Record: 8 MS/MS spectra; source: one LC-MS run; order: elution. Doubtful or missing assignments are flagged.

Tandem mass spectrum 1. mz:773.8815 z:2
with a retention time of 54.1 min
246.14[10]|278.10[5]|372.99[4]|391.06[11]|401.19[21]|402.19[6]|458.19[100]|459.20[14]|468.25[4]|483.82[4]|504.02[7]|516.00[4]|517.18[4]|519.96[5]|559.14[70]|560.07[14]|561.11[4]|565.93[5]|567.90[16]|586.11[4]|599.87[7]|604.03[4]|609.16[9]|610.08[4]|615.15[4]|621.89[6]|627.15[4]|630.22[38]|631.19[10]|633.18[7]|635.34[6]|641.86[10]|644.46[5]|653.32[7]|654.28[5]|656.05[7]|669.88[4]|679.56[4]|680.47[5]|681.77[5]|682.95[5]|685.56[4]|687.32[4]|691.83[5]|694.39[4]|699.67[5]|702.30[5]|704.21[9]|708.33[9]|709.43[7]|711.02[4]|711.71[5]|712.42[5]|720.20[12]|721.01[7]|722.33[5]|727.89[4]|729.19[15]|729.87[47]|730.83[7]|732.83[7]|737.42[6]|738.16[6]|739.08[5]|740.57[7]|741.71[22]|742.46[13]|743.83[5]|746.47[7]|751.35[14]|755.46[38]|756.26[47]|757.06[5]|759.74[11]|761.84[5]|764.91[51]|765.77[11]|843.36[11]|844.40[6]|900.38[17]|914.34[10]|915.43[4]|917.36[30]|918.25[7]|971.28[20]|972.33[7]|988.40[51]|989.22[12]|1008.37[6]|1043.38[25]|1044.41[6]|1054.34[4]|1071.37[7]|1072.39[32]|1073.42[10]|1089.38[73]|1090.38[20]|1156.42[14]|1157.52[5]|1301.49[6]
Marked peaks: 246.14 [y2 +AR], 458.19 [y4 +PD], 559.14 [y5 +T], 630.22 [y6 +A], 729.19 [y7 +V], 843.36 [y8 +N], 914.34 [y9 +A], 1043.38 [y10 +E], 1156.42 [y11 +I], 278.10 [b2 +M(+31.99)N], 391.06 [b3 +I], 633.18 [b5 +IE], 704.21 [b6 +A], 917.36 [b8 +NV], 988.40 [b9 +A], 1089.38 [b10 +T], 1301.49 [b12 +PD], 372.99 [b3-H2O], 615.15 [b5-H2O], 900.38 [b8-NH3], 971.28 [b9-NH3], 1071.37 [b10-H2O], 1072.39 [b10-NH3], 764.91 [parent-H2O++], 459.20 [y4 isotope], 560.07 [y5 isotope], 631.19 [y6 isotope], 844.40 [y8 isotope], 915.43 [y9 isotope], 918.25 [b8 isotope], 972.33 [b9-NH3 isotope], 989.22 [b9 isotope], 1044.41 [y10 isotope], 1073.42 [b10-NH3 isotope], 1090.38 [b10 isotope], 1157.52 [y11 isotope]
Leading candidate: M(+31.99)NIIEANVATPDAR
Reliability: 80%

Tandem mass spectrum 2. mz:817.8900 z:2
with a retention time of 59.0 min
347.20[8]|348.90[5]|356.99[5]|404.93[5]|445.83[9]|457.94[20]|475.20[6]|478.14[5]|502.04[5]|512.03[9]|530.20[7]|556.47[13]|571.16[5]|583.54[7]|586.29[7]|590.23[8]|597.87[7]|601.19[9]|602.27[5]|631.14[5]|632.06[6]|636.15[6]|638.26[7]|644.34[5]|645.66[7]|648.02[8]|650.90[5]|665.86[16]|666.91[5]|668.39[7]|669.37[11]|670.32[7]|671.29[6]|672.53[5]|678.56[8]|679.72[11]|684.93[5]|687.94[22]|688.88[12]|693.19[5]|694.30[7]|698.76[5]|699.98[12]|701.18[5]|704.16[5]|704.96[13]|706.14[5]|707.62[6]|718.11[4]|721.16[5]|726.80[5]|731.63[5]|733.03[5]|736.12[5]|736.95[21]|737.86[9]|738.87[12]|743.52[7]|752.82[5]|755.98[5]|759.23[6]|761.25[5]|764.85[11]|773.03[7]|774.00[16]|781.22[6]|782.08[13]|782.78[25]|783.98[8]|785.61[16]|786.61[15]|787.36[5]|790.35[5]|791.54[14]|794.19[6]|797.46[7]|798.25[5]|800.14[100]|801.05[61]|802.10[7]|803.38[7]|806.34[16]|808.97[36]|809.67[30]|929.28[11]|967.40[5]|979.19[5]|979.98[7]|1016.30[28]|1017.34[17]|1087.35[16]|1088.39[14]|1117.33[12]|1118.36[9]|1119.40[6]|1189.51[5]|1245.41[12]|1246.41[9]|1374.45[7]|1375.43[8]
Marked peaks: 347.20 [y3 +SLK], 475.20 [y4 +Q], 638.26 [y5 +Y], 929.28 [y7 +QM(+31.99)], 1016.30 [y8 +S], 1087.35 [y9 +A], 1245.41 [y11 +GT], 1374.45 [y12 +E], 1375.43 [b12], 530.20 [b5-H2O], 601.19 [b6-H2O], 979.19 [b9-H2O], 808.97 [parent-H2O++], 809.67 [parent-NH3++], 1017.34 [y8 isotope], 1088.39 [y9 isotope], 1246.41 [y11 isotope]
Leading candidate: LFEGTASQM(+31.99)YQSLK
Reliability: 90%
Error: -0.2 ppm
From protein: Hydroxyacylglutathione hydrolase (gloB, P0AC85)
Order not shown by the fragments: L1-F2, G4-T5, Q8-M9, L13-K14

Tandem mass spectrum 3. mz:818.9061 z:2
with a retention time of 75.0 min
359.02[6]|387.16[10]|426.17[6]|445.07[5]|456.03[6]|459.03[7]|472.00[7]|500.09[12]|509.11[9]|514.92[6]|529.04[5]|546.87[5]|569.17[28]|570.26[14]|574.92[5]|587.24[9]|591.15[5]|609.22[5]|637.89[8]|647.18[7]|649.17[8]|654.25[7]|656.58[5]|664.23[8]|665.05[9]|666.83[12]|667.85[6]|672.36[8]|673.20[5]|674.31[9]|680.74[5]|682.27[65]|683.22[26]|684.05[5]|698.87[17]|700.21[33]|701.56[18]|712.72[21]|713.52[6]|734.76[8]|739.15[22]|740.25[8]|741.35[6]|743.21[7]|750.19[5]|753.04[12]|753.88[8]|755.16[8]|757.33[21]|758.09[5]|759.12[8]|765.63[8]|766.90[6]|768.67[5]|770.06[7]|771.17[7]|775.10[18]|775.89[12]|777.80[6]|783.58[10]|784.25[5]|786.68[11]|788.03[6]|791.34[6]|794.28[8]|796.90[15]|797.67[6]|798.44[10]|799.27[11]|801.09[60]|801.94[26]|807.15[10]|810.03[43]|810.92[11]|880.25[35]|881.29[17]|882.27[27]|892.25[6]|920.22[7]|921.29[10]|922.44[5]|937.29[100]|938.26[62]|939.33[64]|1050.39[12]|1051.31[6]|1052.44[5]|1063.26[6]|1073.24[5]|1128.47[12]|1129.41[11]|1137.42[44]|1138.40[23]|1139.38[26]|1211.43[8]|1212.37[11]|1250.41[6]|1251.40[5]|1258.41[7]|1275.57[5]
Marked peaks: 880.25 [y7], 937.29 [y8 +G], 1050.39 [y9 +I], 1137.42 [y10 +S], 387.16 [b4], 500.09 [b5 +I], 587.24 [b6 +S], 700.21 [b7 +I], 757.33 [b8 +G], 359.02 [a4], 569.17 [b6-H2O or y10++], 682.27 [y12++ or b7-H2O], 810.03 [parent-H2O++], 881.29 [y7 isotope], 938.26 [y8 isotope], 1051.31 [y9 isotope], 1138.40 [y10 isotope]
Leading candidate: SADLISIGPM(+31.99)LQGM(+15.99)R
Reliability: 65%
Alternative assignments: SADLISIGP(+15.99)M(+31.99)LQGMR (prob. 25%)
From protein: Phosphate acetyltransferase (pta, P0A9M8)

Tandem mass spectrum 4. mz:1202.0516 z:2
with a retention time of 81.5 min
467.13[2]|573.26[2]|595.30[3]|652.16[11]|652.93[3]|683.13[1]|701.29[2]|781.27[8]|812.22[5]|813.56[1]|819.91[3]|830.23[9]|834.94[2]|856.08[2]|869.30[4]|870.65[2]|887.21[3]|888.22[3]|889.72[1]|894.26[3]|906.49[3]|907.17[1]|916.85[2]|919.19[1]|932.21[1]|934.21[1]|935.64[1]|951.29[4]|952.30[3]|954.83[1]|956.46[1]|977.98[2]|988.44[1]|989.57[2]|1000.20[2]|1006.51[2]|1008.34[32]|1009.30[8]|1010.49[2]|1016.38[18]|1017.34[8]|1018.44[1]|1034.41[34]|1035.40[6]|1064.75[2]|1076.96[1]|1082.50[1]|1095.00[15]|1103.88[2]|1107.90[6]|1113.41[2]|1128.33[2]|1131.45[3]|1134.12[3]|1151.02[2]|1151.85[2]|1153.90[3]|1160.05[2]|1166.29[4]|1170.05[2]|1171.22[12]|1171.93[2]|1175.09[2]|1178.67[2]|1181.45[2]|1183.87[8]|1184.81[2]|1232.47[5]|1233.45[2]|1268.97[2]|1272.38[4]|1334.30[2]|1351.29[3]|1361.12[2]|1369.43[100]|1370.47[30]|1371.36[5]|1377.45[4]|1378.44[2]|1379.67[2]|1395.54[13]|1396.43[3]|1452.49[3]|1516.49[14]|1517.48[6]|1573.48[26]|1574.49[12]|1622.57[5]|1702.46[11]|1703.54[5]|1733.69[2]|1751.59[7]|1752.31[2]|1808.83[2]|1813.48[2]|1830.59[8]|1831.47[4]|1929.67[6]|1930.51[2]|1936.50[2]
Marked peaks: 467.13 [y3 +M(+31.99)ER], 595.30 [y5 +GA], 652.16 [y6 +G], 781.27 [y7 +E], 894.26 [y8 +L], 951.29 [y9 +G], 1008.34 [y10 +G], 1171.22 [y11 +Y], 1272.38 [y12 +T], 1369.43 [y13 +P], 1516.49 [y14 +F], 1573.48 [y15 +G], 1702.46 [y16 +E], 1830.59 [y17 +Q], 1929.67 [y18 +V], 1095.00 [y20++ +C(+57.02)V], 830.23 [b7], 887.21 [b8 +G], 1034.41 [b9 +F], 1131.45 [b10 +P], 1232.47 [b11 +T], 1395.54 [b12 +Y], 1452.49 [b13 +G], 1622.57 [b15 +GL], 1751.59 [b16 +E], 1351.29 [y13-H2O], 812.22 [b7-H2O], 869.30 [b8-H2O], 1016.38 [b9-H2O], 1113.41 [b10-H2O], 1377.45 [b12-H2O], 1733.69 [b16-H2O], 952.30 [y9 isotope], 1009.30 [y10 isotope], 1035.40 [b9 isotope], 1233.45 [b11 isotope], 1370.47 [y13 isotope], 1396.43 [b12 isotope], 1517.48 [y14 isotope], 1574.49 [y15 isotope], 1703.54 [y16 isotope], 1831.47 [y17 isotope], 1930.51 [y18 isotope]
Leading candidate: TLC(+57.02)VVQEGFPTYGGLEGGAM(+31.99)ER
Reliability: 85%
Error: +0.2 ppm
From protein: Tryptophanase (tnaA, Q8XB34)
Order not shown by the fragments: T1-L2, C3-V4, G18-A19, M20-R22

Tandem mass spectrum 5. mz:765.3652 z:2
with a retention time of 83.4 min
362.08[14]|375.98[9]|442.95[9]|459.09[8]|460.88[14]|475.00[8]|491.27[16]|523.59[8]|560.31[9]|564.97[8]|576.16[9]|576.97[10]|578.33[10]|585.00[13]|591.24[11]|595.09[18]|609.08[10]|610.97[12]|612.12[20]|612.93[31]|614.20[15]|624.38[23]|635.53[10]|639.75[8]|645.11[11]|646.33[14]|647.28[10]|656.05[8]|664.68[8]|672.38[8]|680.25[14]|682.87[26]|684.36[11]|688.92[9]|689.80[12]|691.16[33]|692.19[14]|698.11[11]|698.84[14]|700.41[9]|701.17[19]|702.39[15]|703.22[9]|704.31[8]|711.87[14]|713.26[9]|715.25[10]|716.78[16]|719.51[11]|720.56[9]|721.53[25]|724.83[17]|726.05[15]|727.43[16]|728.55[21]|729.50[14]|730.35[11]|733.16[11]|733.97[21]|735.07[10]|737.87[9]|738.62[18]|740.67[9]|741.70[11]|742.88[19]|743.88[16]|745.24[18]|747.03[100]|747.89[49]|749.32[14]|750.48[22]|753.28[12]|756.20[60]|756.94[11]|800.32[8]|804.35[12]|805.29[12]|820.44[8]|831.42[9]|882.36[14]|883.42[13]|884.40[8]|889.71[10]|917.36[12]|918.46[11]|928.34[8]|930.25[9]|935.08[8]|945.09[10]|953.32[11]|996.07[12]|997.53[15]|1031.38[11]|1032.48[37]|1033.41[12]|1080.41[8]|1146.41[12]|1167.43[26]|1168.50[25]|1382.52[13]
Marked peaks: 375.98 [y3 +NDK], 576.16 [y5 +SL], 691.16 [y6 +D], 804.35 [y7 +L], 917.36 [y8 +L], 1080.41 [y9 +Y], 1167.43 [y10 +S], 362.08 [b3 +M(+15.99)DV], 612.12 [b5 +SY], 953.32 [b8 +LLD], 1382.52 [b12], 756.20 [parent-H2O++], 692.19 [y6 isotope]
Leading candidate: M(+15.99)DVSYLLDSLNDK as its M+1 isotope
Reliability: 99%
From protein: DNA helicase II (uvrD, P03018)
Order not shown by the fragments: M1-V3, S9-L10, N11-D12

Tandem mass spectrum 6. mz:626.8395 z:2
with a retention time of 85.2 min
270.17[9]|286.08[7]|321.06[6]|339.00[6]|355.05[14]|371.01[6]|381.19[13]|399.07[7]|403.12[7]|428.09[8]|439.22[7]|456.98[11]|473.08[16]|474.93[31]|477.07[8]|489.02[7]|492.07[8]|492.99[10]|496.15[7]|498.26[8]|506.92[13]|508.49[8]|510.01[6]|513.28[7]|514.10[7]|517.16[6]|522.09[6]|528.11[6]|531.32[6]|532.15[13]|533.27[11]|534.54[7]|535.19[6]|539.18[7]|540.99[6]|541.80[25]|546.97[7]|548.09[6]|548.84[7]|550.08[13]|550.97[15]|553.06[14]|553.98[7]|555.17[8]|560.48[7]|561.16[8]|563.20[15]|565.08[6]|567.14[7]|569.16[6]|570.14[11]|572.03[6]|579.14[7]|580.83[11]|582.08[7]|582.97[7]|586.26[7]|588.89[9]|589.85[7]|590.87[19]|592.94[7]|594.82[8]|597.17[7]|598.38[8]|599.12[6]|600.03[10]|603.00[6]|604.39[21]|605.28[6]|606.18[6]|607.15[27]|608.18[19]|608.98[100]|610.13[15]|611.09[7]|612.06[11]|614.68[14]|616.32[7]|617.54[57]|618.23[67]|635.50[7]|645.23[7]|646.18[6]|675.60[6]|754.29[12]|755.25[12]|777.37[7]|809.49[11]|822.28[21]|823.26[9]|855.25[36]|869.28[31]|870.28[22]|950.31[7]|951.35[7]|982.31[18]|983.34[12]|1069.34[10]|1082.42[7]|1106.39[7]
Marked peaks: 492.99 [y5], 550.08 [y6 +G], 607.15 [y7 +G], 754.29 [y8 +F], 869.28 [y9 +D], 982.31 [y10 +I], 270.17 [b3 +VGI], 498.26 [b5 +ID], 645.23 [b6 +F], 474.93 [y5-H2O], 355.05 [a4], 617.54 [parent-H2O++], 618.23 [parent-NH3++], 983.34 [y10 isotope]
Leading candidate: VGIIDFGGGFAAK as its M+1 isotope
Reliability: 65%

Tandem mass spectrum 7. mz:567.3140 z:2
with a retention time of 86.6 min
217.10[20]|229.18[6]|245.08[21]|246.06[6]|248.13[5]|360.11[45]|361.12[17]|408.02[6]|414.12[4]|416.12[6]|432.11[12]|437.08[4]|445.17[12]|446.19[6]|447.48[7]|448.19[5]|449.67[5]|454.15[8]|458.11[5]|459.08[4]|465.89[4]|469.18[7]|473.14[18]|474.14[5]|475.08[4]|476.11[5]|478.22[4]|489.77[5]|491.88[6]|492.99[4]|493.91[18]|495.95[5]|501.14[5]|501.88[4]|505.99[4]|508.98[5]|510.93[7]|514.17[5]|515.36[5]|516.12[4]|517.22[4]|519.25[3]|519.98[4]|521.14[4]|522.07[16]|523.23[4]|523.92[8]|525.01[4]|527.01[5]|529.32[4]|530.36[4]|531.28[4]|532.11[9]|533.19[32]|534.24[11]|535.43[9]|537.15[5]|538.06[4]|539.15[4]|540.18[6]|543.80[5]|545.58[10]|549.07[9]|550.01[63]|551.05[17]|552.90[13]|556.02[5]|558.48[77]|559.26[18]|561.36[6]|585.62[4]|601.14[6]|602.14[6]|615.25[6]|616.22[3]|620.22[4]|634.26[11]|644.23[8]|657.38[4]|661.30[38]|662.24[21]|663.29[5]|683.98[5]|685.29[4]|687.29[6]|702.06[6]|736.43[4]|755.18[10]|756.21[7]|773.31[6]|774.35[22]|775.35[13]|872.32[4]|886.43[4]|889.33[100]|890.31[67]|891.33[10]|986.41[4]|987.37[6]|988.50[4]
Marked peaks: no ion series assigned
Leading candidate: no reliable match

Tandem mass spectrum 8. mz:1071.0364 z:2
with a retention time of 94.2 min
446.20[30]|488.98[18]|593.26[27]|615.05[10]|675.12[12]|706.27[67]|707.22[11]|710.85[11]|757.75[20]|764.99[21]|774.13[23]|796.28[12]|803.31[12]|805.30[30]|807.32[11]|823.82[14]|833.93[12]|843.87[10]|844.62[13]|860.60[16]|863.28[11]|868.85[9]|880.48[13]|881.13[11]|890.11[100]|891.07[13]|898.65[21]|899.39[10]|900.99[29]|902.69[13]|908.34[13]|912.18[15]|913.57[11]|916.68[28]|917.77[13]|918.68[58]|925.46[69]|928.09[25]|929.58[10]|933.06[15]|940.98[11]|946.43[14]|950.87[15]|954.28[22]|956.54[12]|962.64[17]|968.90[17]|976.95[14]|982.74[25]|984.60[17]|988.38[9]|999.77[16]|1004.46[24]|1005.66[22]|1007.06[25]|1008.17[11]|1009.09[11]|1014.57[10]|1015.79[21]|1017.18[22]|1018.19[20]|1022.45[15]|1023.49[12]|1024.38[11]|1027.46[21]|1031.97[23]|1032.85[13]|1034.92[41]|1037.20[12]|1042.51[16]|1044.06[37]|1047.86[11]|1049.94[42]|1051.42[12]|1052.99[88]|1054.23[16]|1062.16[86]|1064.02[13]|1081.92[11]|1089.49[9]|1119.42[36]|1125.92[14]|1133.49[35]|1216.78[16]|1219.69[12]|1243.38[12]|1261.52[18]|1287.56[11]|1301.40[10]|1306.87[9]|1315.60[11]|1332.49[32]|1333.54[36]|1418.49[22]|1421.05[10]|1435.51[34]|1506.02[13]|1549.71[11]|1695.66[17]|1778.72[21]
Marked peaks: 446.20 [y4], 593.26 [y5 +F], 706.27 [y6 +L], 805.30 [y7 +V], 918.68 [y8 +L], 1133.49 [y10 +QS], 1261.52 [y11 +Q], 1332.49 [y12 +A], 1778.72 [y16], 890.11 [y16++], 925.46 [y17++ +A], 1007.06 [y18++ +Y], 1435.51 [b13], 1695.66 [b15 +LF], 1315.60 [y12-NH3], 863.28 [b8-NH3], 1418.49 [b13-NH3], 1062.16 [parent-H2O++], 707.22 [y6 isotope]
Leading candidate: QYAPM(+31.99)SVAQQSLVLFAAER
Reliability: 85%
Error: -1.9 ppm
From protein: ATP synthase subunit alpha (atpA, P0ABB2)
Order not shown by the fragments: P4-V7, Q10-S11, A16-R19

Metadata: In terms of species, the sample is from Escherichia coli. The study asks how formylation or acetylation of initiator methionines affects their oxidation and their enzymatic reduction by methionine sulfoxide reductases. These two runs appear to be in vitro assays of a formylated MobB N-terminal substrate reduced by MsrA or by MsrB. Sample details: method: C18 nanoLC, Orbitrap Fusion Lumos, positive mode, DDA CID. Protease used: trypsin. Tandem mass spectra were obtained by CID. MS2 resolution: low (0.5 m/z tolerance).